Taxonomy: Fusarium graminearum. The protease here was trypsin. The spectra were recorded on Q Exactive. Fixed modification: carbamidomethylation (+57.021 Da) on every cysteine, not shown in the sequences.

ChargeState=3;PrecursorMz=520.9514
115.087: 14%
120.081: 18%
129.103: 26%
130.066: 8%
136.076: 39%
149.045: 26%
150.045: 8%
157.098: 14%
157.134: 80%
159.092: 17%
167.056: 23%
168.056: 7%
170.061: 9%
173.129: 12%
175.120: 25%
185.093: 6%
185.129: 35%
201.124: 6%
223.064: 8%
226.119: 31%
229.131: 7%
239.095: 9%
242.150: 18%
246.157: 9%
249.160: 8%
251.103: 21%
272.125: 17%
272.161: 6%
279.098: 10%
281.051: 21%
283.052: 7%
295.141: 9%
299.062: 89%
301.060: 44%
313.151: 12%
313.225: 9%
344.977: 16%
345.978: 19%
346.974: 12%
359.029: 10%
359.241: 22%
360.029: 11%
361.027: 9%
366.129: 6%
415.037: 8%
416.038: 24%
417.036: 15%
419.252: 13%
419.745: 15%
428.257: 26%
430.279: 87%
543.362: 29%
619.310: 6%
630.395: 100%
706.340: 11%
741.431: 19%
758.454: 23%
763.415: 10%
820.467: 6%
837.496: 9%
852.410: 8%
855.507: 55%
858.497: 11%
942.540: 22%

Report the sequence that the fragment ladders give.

Precursor m/z 520.9514 at 3+ works out to 1559.832 Da neutral mass.

Start at 19.018 (water plus a proton) and follow the y series from the C-terminus:
y1 175.120: +156.102 = R
y2 246.157: +71.037 = A
y3 359.241: +113.084 = L/I
y4 430.279: +71.038 = A
y5 543.362: +113.083 = L/I
y6 630.395: +87.033 = S
y7 758.454: +128.059 = Q
y8 855.507: +97.053 = P
y9 942.540: +87.033 = S
The last y ion falls 618.30 short of MH+, which corresponds to residues left unassigned

In the b series, reading runs from the N-terminus and begins at a proton (1.007):
b2 185.129: +184.122 = a gap that fits A + L/I (order open)
b3 242.150: +57.021 = G
b? 619.310: +377.160 = residues left unassigned
b? 706.340: +87.030 = S

That gives <gap 184.122>G<gap 377.160>SPQSLALAR; these steps do not settle the rest. Leu and Ile weigh the same, so both are written L.

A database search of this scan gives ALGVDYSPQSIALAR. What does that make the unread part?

184.122 = AL (calculated 184.121)
377.160 = VDY (calculated 377.159)
Whole peptide: calculated 1559.831 Da, measured 1559.832.

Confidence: 0.99
Explained peaks: [(630.395, "y6"), (430.279, "y4"), (157.134, "a2"), (855.507, "y8"), (136.076, "imm. Y"), (185.129, "b2"), (226.119, "PQ internal"), (543.362, "y5"), (129.103, "GV-CO internal"), (428.257, "y8++"), (175.120, "y1"), (758.454, "y7"), (359.241, "y3"), (942.540, "y9"), (251.103, "YS internal"), (741.431, "y7-NH3"), (242.150, "b3"), (272.125, "GVD internal"), (419.745, "y8-NH3++"), (157.098, "GV internal"), (419.252, "y8-H2O++"), (173.129, "SI-CO internal"), (313.151, "SPQ internal"), (706.340, "b7"), (279.098, "DY internal"), (246.157, "y2"), (295.141, "SPQ-H2O internal"), (837.496, "y8-H2O"), (229.131, "y2-NH3"), (185.093, "SP internal"), (366.129, "DYS internal"), (619.310, "b6"), (201.124, "SI internal"), (272.161, "SIA internal")]